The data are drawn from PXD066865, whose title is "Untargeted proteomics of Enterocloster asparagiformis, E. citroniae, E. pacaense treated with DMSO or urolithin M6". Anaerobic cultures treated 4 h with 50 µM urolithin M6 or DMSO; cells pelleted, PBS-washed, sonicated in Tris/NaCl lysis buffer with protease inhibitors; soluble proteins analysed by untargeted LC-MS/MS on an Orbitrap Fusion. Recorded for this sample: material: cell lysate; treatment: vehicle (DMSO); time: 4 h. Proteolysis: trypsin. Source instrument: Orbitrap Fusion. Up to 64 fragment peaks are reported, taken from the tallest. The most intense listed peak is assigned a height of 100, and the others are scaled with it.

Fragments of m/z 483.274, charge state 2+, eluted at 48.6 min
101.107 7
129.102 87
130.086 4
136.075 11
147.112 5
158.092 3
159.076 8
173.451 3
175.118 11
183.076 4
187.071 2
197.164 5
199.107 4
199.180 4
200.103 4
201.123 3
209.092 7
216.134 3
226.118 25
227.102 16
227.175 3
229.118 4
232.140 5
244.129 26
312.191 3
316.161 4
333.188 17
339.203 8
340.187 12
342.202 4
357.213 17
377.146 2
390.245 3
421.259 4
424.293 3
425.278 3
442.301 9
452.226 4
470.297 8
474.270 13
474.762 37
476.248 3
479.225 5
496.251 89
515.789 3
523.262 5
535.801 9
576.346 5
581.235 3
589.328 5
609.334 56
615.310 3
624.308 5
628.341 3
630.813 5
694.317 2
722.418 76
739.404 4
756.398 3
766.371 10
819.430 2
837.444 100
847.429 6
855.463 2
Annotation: y1 = 175.118, y2 = 232.140, y3 = 333.188, y4 = 496.251, y5 = 609.334, y6 = 722.418, y7 = 837.444, b2 = 244.129, b3 = 357.213, b4 = 470.297, y1-NH3 = 158.092, y3-NH3 = 316.161, y4-NH3 = 479.225, y7-H2O = 819.430, b2-H2O = 226.118, b2-NH3 = 227.102, b3-H2O = 339.203, b3-NH3 = 340.187, a1 = 101.107, a2 = 216.134, a4 = 442.301, parent-H2O²⁺ = 474.270, parent-NH3²⁺ = 474.762, int(TG) = 159.076, int(LI-CO) = 199.180, int(DL-CO) = 201.123, int(LI) = 227.175, int(DL) = 229.118, int(DLI) = 342.202, imm. Y = 136.075
Top candidate: KDLIYTGR (prob. 0.99)
Mods: none | Elemental formula: C43H72N12O13 | Bond coverage: 7 of 7 | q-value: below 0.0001 | Residues the ladder does not order: none